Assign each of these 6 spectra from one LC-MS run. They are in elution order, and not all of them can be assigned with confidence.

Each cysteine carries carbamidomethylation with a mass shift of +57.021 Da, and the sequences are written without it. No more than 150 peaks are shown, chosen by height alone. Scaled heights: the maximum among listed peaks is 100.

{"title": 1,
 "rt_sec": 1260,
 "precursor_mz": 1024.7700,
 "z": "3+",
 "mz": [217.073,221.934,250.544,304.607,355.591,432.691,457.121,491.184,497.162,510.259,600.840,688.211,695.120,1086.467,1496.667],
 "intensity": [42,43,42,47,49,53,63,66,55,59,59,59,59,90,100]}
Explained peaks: 1496.67 = b(12)+ | 1086.47 = y(9)+ | 491.18 = int PYDD | 510.26 = y(4)+
Putative peptide: ATWQNDRDQFYAPYDDAFQDDSEFK - 60%
Precursor neutral mass: 3071.288 Da

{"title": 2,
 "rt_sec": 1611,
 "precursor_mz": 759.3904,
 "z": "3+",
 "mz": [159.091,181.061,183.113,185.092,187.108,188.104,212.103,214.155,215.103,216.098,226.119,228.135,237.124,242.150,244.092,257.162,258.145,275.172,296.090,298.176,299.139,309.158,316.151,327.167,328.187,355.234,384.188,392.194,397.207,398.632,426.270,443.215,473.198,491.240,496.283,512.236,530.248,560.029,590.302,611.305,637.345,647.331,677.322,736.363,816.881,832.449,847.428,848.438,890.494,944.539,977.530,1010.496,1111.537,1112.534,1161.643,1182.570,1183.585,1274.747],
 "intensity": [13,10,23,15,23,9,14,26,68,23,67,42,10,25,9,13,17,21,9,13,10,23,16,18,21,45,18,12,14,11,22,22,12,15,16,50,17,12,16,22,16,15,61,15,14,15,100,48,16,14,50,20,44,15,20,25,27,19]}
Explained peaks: 847.43 = y(7)+ | 677.32 = y(5)+ | 848.44 = y(7)+ M+1 | 1111.54 = y(9)+ | 228.14 = b(2)+ | 1183.59 = y(10)+ M+1 | 1182.57 = y(10)+ | 309.16 = int PQT-H2O | 275.17 = y(2)+ | 1010.50 = y(8)+ | 327.17 = int PQT | 258.15 = y(2)-NH3+ | 590.30 = y(4)+ | 637.35 = b(6)-H2O+ | 1112.53 = y(9)+ M+1 | 159.09 = immonium W | 257.16 = y(2)-H2O+
Putative peptide: LNPQTTPQTIATYGLSWEQK - 90%
PTMs: none
Precursor neutral mass: 2275.149 Da

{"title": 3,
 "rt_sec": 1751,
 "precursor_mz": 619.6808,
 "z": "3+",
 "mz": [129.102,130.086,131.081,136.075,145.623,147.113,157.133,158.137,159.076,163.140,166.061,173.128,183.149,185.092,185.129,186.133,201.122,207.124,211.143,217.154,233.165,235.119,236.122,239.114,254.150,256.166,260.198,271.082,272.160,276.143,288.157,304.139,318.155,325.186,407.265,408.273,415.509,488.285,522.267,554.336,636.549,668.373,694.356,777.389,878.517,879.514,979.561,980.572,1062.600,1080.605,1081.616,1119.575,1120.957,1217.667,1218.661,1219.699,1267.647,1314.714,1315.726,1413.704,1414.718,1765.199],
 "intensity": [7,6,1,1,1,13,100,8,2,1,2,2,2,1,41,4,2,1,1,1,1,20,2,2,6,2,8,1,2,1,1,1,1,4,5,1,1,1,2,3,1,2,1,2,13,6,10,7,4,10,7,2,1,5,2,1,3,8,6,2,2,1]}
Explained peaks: 157.13 = a(2)+ | 185.13 = b(2)+ | 235.12 = int PH | 147.11 = y(1)+ | 878.52 = y(7)+ | 979.56 = y(8)+ | 1080.61 = y(9)+ | 158.14 = a(2)+ M+1 | 1314.71 = y(11)+ | 260.20 = y(2)+ | 129.10 = y(1)-H2O+ | 1081.62 = y(9)+ M+1 | 980.57 = y(8)+ M+1 | 879.51 = y(7)+ M+1 | 254.15 = int LAS-H2O | 130.09 = y(1)-NH3+ | 1315.73 = y(11)+ M+1 | 1217.67 = y(10)+ | 407.27 = y(3)+ | 325.19 = b(4)-H2O+ | 1062.60 = y(9)-H2O+ | 186.13 = b(2)+ M+1 | 554.34 = y(4)+ | 256.17 = b(3)+ | 1218.66 = y(10)+ M+1 | 272.16 = int LAS | 668.37 = y(5)+ | 239.11 = int HT | 173.13 = int SL-CO | 522.27 = int INFF | 201.12 = int SL | 159.08 = int AS | 183.15 = int PI-CO | 236.12 = int PH M+1 | 211.14 = int PI | 207.12 = int PH-CO | 288.16 = int SLS | 408.27 = y(3)+ M+1 | 185.09 = int SP | 131.08 = int AS-CO
Putative peptide: ALASLSPHTTPINFFIK - 99%
PTMs: none
Precursor neutral mass: 1856.021 Da

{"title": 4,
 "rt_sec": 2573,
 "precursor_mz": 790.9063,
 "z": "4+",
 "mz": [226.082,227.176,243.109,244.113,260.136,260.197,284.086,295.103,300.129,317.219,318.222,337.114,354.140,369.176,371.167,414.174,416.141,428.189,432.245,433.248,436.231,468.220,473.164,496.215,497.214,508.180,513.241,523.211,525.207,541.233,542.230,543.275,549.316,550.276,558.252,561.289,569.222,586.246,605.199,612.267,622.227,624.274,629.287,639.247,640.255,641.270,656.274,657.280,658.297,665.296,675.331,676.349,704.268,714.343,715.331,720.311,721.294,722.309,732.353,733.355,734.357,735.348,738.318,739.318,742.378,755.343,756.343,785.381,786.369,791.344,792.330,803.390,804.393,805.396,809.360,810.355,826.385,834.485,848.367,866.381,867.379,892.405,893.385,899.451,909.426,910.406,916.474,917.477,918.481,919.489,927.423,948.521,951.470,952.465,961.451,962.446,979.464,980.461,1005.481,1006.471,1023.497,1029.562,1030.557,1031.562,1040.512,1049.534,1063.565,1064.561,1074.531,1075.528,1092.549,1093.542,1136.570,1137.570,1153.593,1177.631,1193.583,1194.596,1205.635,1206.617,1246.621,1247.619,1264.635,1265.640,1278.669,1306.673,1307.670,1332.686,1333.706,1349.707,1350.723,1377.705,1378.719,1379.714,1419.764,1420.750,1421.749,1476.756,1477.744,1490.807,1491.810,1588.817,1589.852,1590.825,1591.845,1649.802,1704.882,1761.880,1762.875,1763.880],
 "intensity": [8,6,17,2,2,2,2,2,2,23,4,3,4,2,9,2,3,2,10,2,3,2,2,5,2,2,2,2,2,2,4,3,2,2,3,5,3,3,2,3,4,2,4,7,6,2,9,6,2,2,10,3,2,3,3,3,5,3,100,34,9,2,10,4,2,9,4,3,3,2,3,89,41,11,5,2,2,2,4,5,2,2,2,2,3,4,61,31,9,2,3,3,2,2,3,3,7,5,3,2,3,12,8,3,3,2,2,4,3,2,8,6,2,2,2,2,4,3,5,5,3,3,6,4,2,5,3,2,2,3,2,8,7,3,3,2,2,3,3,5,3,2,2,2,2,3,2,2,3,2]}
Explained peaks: 732.35 = y(7)+ | 803.39 = y(8)+ | 916.47 = y(9)+ | 804.39 = y(8)+ M+1 | 733.36 = y(7)+ M+1 | 917.48 = y(9)+ M+1 | 317.22 = y(3)+ | 243.11 = b(2)+ | 1029.56 = y(10)+ | 805.40 = y(8)+ M+2 | 738.32 = b(7)-NH3+ | 432.25 = y(4)+ | 675.33 = y(6)+ | 755.34 = b(7)+ | 371.17 = b(3)+ | 656.27 = b(6)+ | 918.48 = y(9)+ M+2 | 734.36 = y(7)+ M+2 | 226.08 = b(2)-NH3+ | 1030.56 = y(10)+ M+1 | 639.25 = b(6)-NH3+ | 640.26 = b(6)-NH3+ M+1 | 657.28 = b(6)+ M+1 | 227.18 = int LI | 561.29 = y(5)+ | 1205.64 = b(24)-H2O++ | 809.36 = b(8)-NH3+ | 542.23 = b(5)+ | 910.41 = b(9)-NH3+ | 756.34 = b(7)+ M+1 | 739.32 = b(7)-NH3+ M+1 | 318.22 = y(3)+ M+1 | 354.14 = b(3)-NH3+ | 715.33 = y(7)-NH3+ | 416.14 = int GNED | 786.37 = y(8)-NH3+ | 909.43 = b(9)-H2O+ | 927.42 = b(9)+ | 714.34 = y(7)-H2O+ | 436.23 = int INAH | 1031.56 = y(10)+ M+2 | 1040.51 = b(10)+ | 543.28 = y(5)-H2O+ | 785.38 = y(8)-H2O+ | 899.45 = y(9)-NH3+ | 1153.59 = b(11)+ | 433.25 = y(4)+ M+1 | 525.21 = b(5)-NH3+ | 826.39 = b(8)+ | 810.36 = b(8)-NH3+ M+1 | 1136.57 = b(11)-NH3+ | 260.20 = y(2)+ | 919.49 = y(9)+ M+3 | 735.35 = y(7)+ M+3 | 428.19 = b(4)+ | 1137.57 = b(11)-NH3+ M+1 | 300.13 = int QGN | 414.17 = int QGNN | 1588.82 = b(15)+ | 244.11 = b(2)+ M+1
Putative peptide: NQQGNNVATLINAHLNNGSGLIIAGNEDGIK isolated at M+1 - 90%
PTMs: none
Precursor neutral mass: 3159.596 Da (M+1 peak)

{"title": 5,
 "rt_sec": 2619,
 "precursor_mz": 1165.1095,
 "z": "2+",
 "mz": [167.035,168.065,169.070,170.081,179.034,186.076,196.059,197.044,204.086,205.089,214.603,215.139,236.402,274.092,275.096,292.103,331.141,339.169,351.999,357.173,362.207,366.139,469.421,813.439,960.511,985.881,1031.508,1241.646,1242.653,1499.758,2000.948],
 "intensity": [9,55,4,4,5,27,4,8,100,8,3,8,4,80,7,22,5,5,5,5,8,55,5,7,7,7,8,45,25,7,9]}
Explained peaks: 1241.65 = y(11)+ | 1242.65 = y(11)+ M+1 | 215.14 = b(2)+ | 362.21 = b(3)+ | 1031.51 = y(9)+ | 813.44 = b(7)-H2O+ | 960.51 = b(8)+ | 1499.76 = b(13)+
Putative peptide: TLFINELEQPLNSEQQNLAK - 90%
PTMs: none
Precursor neutral mass: 2328.204 Da

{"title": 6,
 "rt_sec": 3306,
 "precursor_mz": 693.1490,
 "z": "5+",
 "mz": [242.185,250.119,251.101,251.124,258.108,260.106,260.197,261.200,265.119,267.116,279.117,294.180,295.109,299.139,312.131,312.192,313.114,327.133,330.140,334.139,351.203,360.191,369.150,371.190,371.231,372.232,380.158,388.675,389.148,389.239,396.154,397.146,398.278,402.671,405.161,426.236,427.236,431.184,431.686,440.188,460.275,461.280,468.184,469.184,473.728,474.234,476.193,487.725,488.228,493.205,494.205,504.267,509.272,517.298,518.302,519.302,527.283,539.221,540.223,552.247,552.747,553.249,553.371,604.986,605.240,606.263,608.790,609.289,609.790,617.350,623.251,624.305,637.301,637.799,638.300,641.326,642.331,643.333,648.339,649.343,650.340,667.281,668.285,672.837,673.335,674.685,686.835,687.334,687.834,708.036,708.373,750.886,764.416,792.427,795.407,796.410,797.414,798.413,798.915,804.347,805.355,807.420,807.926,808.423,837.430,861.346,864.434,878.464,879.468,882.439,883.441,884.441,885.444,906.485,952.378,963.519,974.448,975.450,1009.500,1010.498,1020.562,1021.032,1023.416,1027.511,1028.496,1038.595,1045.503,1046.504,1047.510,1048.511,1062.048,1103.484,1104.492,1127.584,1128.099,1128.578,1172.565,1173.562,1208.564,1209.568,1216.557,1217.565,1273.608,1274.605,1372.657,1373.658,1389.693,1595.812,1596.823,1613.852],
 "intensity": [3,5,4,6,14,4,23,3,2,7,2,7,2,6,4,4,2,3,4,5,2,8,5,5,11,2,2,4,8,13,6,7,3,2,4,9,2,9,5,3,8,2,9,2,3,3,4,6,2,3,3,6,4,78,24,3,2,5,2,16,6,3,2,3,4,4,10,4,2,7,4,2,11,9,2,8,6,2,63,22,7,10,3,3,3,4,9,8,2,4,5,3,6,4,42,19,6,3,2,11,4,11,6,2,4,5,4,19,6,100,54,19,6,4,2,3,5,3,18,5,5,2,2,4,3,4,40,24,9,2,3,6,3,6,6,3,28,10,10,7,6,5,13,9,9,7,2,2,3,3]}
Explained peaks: 882.44 = y(8)+ | 517.30 = y(5)+ | 648.34 = y(6)+ | 883.44 = y(8)+ M+1 | 795.41 = y(7)+ | 1045.50 = y(9)+ | 1046.50 = y(9)+ M+1 | 518.30 = y(5)+ M+1 | 260.20 = y(2)+ | 649.34 = y(6)+ M+1 | 796.41 = y(7)+ M+1 | 884.44 = y(8)+ M+2 | 552.25 = b(11)++ | 258.11 = int GAE | 389.24 = y(3)+ | 637.30 = b(13)++ | 807.42 = b(16)++ | 371.23 = y(3)-H2O+ | 804.35 = b(8)+ | 1208.56 = y(10)+ | 608.79 = b(12)++ | 667.28 = b(7)+ | 1047.51 = y(9)+ M+2 | 468.18 = b(5)+ | 1372.66 = b(14)+ | 426.24 = int PTIN | 686.84 = b(14)++ | 431.18 = b(9)++ | 637.80 = b(13)++ M+1 | 389.15 = int MGAE | 641.33 = y(29)^5 | 687.33 = b(14)++ M+1 | 460.28 = y(4)+ | 650.34 = y(6)+ M+2 | 1209.57 = y(10)+ M+1 | 1373.66 = b(14)+ M+1 | 294.18 = int IPT-H2O | 397.15 = b(4)+ | 797.41 = y(7)+ M+2 | 552.75 = b(11)++ M+1 | 885.44 = y(8)+ M+3 | 807.93 = b(16)++ M+1 | 1128.10 = b(22)++ M+1 | 1103.48 = b(11)+ | 299.14 = int YY-CO | 251.12 = int FM-CO | 1127.58 = b(22)++ | 487.73 = b(10)++ | 539.22 = b(6)+ | 369.15 = a(4)+ | 974.45 = b(10)+ | 431.69 = b(9)++ M+1 | 371.19 = int GAEL | 334.14 = b(7)++ | 260.11 = int MGA | 805.36 = b(8)+ M+1 | 609.29 = b(12)++ M+1 | 330.14 = int NTN | 312.19 = int IPT | 864.43 = y(8)-H2O+ | 312.13 = int NTN-H2O | 251.10 = int YS | 1104.49 = b(11)+ M+1 | 242.19 = y(2)-H2O+ | 750.89 = b(15)++ | 1062.05 = b(21)-NH3++ | 553.25 = b(11)++ M+2 | 493.21 = int NTNY | 668.29 = b(7)+ M+1 | 327.13 = int YY | 398.28 = int LGVK | 519.30 = y(5)+ M+2 | 261.20 = y(2)+ M+1 | 1596.82 = b(16)-NH3+ | 440.19 = a(5)+ | 798.41 = y(7)+ M+3 | 1613.85 = b(16)+ | 975.45 = b(10)+ M+1 | 279.12 = int FM | 609.79 = b(12)++ M+2 | 402.67 = b(8)++ | 527.28 = int PTINT | 488.23 = b(10)++ M+1 | 461.28 = y(4)+ M+1 | 469.18 = b(5)+ M+1 | 808.42 = b(16)++ M+2 | 372.23 = y(3)-H2O+ M+1 | 427.24 = int PTIN M+1 | 638.30 = b(13)++ M+2 | 540.22 = b(6)+ M+1 | 1048.51 = y(9)+ M+3 | 687.83 = b(14)++ M+2
Putative peptide: GSDHAAQHGIELGVKIPTINTNYYSFMGAELK - 99%
PTMs: none
Precursor neutral mass: 3460.709 Da

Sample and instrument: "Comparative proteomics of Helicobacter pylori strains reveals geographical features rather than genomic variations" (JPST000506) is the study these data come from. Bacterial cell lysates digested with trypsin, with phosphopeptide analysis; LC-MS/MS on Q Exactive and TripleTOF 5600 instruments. Sample details: organism: Helicobacter pylori. The proteins had been digested by trypsin.